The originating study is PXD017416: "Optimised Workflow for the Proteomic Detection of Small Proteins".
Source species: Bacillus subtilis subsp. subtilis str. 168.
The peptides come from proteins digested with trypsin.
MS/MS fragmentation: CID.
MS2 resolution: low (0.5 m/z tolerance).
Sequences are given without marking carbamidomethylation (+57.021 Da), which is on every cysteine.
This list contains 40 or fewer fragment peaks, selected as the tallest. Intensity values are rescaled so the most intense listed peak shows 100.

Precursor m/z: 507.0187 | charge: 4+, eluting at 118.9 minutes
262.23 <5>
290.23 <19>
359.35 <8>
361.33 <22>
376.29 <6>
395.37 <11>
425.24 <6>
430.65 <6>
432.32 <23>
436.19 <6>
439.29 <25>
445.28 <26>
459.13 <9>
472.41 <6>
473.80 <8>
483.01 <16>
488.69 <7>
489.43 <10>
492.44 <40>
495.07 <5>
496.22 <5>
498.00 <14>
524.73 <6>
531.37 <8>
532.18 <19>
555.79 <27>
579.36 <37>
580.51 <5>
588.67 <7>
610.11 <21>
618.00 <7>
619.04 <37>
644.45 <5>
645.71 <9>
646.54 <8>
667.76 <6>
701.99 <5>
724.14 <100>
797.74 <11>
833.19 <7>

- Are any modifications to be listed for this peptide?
  No, none to report.

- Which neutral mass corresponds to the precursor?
  From (m/z − 1.00728) × 4 we get 2024.046 Da.

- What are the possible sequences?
  1. HSLGIDHDLFTPIFAVSR [firm, 99%]

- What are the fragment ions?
  262.23: y2
290.23: y5(2+)
361.33: y3
395.37: b4 or y7(2+)
432.32: y4
483.01: b13(3+)
495.07: b9(2+)
532.18: b14(3+)
555.79: b15(3+)
579.36: y5
580.51: y5 iso1
610.11: b11-H2O(2+)
619.04: b11(2+)
701.99: y12(2+)
724.14: b13(2+)
797.74: b14(2+)
833.19: b15(2+)

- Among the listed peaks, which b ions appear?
  b9, b11, b13, b14 and b15.